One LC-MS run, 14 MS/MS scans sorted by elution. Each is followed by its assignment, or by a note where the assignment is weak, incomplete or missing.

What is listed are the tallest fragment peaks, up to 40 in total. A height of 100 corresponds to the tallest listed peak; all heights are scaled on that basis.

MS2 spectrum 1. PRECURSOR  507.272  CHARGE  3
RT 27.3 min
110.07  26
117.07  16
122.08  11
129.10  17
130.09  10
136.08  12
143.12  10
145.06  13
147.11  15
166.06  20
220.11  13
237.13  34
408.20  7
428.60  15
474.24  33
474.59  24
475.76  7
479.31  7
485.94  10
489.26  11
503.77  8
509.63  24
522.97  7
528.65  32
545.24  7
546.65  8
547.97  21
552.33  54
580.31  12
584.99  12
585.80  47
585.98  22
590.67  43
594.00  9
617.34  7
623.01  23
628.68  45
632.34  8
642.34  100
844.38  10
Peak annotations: 585.80 is y11^2, 642.34 is y12^2 +I, 237.13 is b2 +VH, 110.07 is imm(H), 136.08 is imm(Y)
Candidate: VHISSVRSGYSTAR, 0.60 / other, 0.40

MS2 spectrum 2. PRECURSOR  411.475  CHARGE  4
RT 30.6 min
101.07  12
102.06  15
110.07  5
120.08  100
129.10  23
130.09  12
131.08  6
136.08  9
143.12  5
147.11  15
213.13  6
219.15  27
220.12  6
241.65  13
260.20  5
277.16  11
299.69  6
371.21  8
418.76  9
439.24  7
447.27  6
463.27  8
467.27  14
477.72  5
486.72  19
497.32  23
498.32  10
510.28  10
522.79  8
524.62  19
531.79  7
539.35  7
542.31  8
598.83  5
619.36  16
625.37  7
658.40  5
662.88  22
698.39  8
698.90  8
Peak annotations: 147.11 is y1 +K, 131.08 is y3^2 +GG, 658.40 is y6 +LRQ, 467.27 is y8^2 +FQ, 531.79 is y9^2 +E, 524.62 is y14^3, 439.24 is b4, 220.12 is b4^2, 510.28 is b5 +A, 129.10 is y1-18, 130.09 is y1-17, 371.21 is y4-18, 522.79 is y9-18^2, 101.07 is imm(Q), 102.06 is imm(E), 120.08 is imm(F)
Candidate: APRNAAEFQLRQGGK, 0.99
Cleavages seen: 8 of 14 | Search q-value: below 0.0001

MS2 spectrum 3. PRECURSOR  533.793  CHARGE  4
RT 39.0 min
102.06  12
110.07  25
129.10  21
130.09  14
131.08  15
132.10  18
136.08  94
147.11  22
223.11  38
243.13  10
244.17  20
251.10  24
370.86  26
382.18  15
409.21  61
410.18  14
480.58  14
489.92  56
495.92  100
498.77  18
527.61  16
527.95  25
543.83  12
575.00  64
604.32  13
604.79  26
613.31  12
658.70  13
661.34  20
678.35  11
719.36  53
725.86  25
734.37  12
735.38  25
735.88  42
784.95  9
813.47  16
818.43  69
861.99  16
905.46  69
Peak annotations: 543.83 is y10^2, 784.95 is y15^2, 813.47 is y16^2 +G, 861.99 is y17^2 +P, 575.00 is y17^3, 658.70 is y20^3 +GGH, 410.18 is b5, 131.08 is a2, 382.18 is a5, 110.07 is imm(H)
Candidate: SAGGHPGSGPQLGTGRGTLRLR, 0.60 / other, 0.40

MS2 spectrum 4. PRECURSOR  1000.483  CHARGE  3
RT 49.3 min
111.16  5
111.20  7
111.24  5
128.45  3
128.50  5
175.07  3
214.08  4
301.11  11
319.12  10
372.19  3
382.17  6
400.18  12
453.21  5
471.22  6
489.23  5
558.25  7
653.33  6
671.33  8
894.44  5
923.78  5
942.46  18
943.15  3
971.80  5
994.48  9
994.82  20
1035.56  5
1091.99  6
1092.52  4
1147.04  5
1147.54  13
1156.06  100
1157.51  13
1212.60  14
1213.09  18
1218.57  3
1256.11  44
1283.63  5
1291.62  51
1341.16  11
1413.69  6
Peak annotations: 1035.56 is y9, 942.46 is y17^2, 1156.06 is y21^2, 1212.60 is y22^2 +L, 1256.11 is y23^2 +S, 1291.62 is y24^2 +A, 1341.16 is y25^2 +V, 175.07 is b2 +SS, 319.12 is b4 +GS, 489.23 is b6 +VA, 1147.04 is y21-18^2, 1147.54 is y21-17^2, 214.08 is b3-18, 301.11 is b4-18, 400.18 is b5-18, 471.22 is b6-18, 558.25 is b7-18, 671.33 is b8-18, 994.48 is prec-18^3, 994.82 is prec-17^3
Candidate: SSGSVASLPQSDRSSSSSQESLNRPFSSK, 0.90
Cleavages seen: 8 of 28 | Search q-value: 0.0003

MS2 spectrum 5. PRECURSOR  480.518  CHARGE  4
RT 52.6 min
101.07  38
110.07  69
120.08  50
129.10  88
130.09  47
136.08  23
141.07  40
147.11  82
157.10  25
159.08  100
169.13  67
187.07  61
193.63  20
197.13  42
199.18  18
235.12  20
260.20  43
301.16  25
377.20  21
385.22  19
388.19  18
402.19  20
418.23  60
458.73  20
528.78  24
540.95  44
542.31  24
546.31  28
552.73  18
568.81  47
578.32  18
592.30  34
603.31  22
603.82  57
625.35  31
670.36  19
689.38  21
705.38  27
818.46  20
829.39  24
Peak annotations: 147.11 is y1 +K, 260.20 is y2 +I, 568.81 is y9^2, 625.35 is y10^2 +I, 689.38 is y11^2 +Q, 301.16 is b3 +GSR, 542.31 is b5 +IQ, 670.36 is b6 +Q, 578.32 is b10^2, 129.10 is y1-18, 130.09 is y1-17, 101.07 is imm(Q), 136.08 is imm(Y)
Candidate: GSRIQQITRDYNVQIK, 0.90
Cleavages seen: 7 of 15 | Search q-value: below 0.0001

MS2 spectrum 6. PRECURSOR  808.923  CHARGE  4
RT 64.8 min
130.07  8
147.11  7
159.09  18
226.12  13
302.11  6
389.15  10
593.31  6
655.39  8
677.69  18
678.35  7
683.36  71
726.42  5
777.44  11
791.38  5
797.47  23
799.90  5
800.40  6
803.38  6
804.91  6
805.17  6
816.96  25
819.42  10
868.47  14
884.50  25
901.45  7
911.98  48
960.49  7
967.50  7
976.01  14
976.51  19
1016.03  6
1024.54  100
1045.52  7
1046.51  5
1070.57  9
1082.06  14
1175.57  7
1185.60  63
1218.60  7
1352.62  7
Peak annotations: 147.11 is y1 +K, 816.96 is y15^2, 868.47 is y16^2 +C, 911.98 is y17^2 +S, 976.01 is y18^2 +Q, 1024.54 is y19^2 +P, 683.36 is y19^3, 1082.06 is y20^2 +D, 1218.60 is y22^2 +SW, 655.39 is b6, 726.42 is b7 +A, 797.47 is b8 +A, 884.50 is b9 +S, 1070.57 is b10 +W, 1185.60 is b11 +D, 593.31 is b11^2, 967.50 is y18-17^2, 1016.03 is y19-17^2, 226.12 is int(PQ), 302.11 is int(WD), 389.15 is int(SWD), 159.09 is imm(W), 976.51 is y18^2 M+1
Candidate: VSARLQAASWDPQSCPQERPAGEVVRGPLK, 0.90
Cleavages seen: 11 of 29 | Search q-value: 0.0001

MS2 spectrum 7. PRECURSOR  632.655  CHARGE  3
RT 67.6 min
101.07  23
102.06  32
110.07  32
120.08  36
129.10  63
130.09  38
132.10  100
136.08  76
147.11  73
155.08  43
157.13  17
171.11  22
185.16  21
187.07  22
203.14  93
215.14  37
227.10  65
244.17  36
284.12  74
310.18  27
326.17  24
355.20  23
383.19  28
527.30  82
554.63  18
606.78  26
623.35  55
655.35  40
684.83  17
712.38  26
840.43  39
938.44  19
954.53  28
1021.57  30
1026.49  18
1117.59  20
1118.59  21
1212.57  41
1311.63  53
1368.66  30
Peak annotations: 132.10 is y1 +L, 203.14 is y2 +A, 527.30 is b5, 655.35 is b6 +Q, 712.38 is b7 +G, 840.43 is b8 +Q, 1026.49 is b10 +GE, 1212.57 is b12 +GE, 606.78 is b12^2, 1311.63 is b13 +V, 1368.66 is b14 +G, 684.83 is b14^2, 102.06 is a1, 284.12 is int(GPE), 326.17 is int(PEV), 383.19 is int(EVGP), 101.07 is imm(Q)
Candidate: EARVAQGQGEGEVGPEVAL, 0.99
Cleavages seen: 10 of 18 | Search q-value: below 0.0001

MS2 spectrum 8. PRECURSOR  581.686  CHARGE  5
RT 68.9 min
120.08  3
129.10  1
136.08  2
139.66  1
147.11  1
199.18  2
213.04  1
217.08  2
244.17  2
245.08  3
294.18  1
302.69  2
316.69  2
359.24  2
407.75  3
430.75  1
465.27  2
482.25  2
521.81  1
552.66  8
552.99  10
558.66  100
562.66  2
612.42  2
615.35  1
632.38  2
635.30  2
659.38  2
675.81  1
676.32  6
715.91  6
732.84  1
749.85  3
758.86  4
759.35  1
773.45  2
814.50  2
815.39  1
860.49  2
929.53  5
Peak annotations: 147.11 is y1 +K, 860.49 is y8, 129.10 is y1-18, 732.84 is b14-18^2, 136.08 is imm(Y)
Candidate: HALSAGYRHIDCASVYGNETEIGEALK, 0.60 / other, 0.40

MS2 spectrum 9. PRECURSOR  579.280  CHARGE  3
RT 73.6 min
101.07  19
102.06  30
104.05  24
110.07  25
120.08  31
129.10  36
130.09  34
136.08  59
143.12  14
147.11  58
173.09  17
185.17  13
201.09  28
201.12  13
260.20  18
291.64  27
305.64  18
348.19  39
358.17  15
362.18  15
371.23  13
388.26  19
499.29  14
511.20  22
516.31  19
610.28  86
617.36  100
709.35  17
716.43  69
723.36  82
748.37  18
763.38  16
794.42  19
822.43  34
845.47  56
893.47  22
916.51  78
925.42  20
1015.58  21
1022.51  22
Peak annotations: 147.11 is y1 +K, 709.35 is y6, 925.42 is y8 +SE, 129.10 is y1-18, 130.09 is y1-17, 201.12 is y2-17, 101.07 is imm(Q), 102.06 is imm(E), 120.08 is imm(F), 136.08 is imm(Y)
Candidate: SAYNIYVSESFQEAK, 0.60 / other, 0.40

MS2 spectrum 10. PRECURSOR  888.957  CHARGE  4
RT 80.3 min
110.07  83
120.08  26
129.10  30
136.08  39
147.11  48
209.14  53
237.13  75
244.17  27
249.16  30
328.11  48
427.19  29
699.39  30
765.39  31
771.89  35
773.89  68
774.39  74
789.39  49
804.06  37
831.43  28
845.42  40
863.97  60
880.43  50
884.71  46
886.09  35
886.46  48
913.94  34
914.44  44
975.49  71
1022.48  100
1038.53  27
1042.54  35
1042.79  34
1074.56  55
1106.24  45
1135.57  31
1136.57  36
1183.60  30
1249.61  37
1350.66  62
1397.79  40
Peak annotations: 147.11 is y1 +K, 831.43 is y7, 975.49 is y9 +SG, 1074.56 is y10 +V, 1397.79 is y13 +PLI, 699.39 is y13^2, 863.97 is y16^2 +PTM, 1106.24 is y30^3, 237.13 is b2 +HV, 771.89 is b14^2, 845.42 is b15^2 +F, 913.94 is b16^2 +H, 1183.60 is b21^2, 789.39 is b21^3, 129.10 is y1-18, 209.14 is a2, 884.71 is prec-17^4, 110.07 is imm(H), 120.08 is imm(F), 914.44 is b16^2 M+1
Candidate: HVLEGHDRGVNWAAFHPTMPLIVSGADDRQVK, 0.90
Cleavages seen: 10 of 31 | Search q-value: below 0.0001

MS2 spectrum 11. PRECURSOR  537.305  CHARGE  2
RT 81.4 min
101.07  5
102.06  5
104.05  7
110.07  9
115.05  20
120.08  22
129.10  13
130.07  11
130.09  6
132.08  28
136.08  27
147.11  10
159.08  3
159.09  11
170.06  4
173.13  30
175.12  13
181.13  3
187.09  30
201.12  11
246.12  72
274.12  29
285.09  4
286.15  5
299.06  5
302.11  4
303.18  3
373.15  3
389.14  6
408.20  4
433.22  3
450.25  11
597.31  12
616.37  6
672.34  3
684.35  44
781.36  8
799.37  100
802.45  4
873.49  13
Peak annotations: 147.11 is y1 +K, 616.37 is y5, 802.45 is y6 +W, 873.49 is y7 +A, 201.12 is b2 +TV, 129.10 is y1-18, 130.09 is y1-17, 173.13 is a2, 101.07 is imm(Q), 159.09 is imm(W)
Candidate: TVAWDLLQK, 0.90
Cleavages seen: 4 of 8 | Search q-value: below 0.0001

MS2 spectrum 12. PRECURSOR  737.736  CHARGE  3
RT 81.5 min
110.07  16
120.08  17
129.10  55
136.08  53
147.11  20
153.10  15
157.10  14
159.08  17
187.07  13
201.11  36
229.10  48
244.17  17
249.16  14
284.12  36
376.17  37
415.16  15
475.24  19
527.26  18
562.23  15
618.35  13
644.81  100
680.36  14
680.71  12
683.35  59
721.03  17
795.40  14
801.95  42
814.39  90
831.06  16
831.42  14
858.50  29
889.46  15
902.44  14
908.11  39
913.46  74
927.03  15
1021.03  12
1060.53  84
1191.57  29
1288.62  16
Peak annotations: 801.95 is y15^2, 858.50 is y16^2 +L, 927.03 is y17^2 +H, 110.07 is imm(H), 120.08 is imm(F)
Candidate: TAGEHLGVTFRVEGGELVIAR, 0.60 / other, 0.40

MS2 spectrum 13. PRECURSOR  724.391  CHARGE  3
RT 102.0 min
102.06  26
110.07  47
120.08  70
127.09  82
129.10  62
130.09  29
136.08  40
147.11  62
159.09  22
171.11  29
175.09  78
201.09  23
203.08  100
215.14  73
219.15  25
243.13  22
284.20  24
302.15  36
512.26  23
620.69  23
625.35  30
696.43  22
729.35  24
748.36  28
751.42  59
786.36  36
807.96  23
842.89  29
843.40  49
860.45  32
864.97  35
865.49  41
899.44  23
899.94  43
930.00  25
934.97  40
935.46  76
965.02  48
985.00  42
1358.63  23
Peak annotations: 147.11 is y1 +K, 751.42 is y13^2, 807.96 is y14^2 +I, 864.97 is y15^2 +N, 965.02 is y17^2 +AE, 243.13 is b2 +EL, 129.10 is y1-18, 130.09 is y1-17, 102.06 is a1, 215.14 is a2
Candidate: ELAENINAVTLLREELSEK, 0.90
Cleavages seen: 5 of 18 | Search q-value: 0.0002

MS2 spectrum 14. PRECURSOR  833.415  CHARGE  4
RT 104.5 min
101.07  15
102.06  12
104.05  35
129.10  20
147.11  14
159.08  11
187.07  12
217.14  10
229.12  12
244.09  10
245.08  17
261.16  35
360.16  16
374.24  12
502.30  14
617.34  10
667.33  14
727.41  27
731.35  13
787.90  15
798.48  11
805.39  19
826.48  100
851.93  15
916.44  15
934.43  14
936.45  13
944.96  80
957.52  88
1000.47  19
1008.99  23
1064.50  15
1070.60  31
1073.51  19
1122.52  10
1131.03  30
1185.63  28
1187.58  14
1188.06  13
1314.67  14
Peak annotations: 147.11 is y1 +K, 261.16 is y2 +N, 374.24 is y3 +I, 502.30 is y4 +Q, 805.39 is y7 +GMD, 934.43 is y8 +E, 731.35 is y12^2, 787.90 is y13^2 +L, 851.93 is y14^2 +Q, 916.44 is y15^2 +E, 944.96 is y16^2 +G, 1008.99 is y17^2 +Q, 1073.51 is y18^2 +E, 1131.03 is y19^2 +D, 187.07 is b2 +DA, 244.09 is b3 +G, 727.41 is b7, 826.48 is b8 +V, 957.52 is b9 +M, 1070.60 is b10 +L, 1185.63 is b11 +D, 1314.67 is b12 +E, 129.10 is y1-18, 936.45 is y16-17^2, 1000.47 is y17-17^2, 1064.50 is y18-18^2, 1122.52 is y19-17^2, 159.08 is a2, 798.48 is a8, 229.12 is int(LD), 245.08 is int(DE), 360.16 is int(MLD), 101.07 is imm(Q), 102.06 is imm(E), 104.05 is imm(M)
Candidate: DAGIRTLVMLDEQGEQLERIEEGMDQINK, 0.99
Cleavages seen: 19 of 28 | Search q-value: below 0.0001

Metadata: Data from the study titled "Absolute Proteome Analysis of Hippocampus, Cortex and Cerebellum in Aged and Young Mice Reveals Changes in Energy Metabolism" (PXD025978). Sample source (organism): Mus musculus. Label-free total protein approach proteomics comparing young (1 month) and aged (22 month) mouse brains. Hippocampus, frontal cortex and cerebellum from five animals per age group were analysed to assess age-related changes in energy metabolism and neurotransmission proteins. Recorded for this sample: strain: C57BL/10J; extract: SDS lysate, MED FASP LysC and trypsin digest. Enzyme: trypsin. Instrument and fragmentation method: Q Exactive HF, HCD.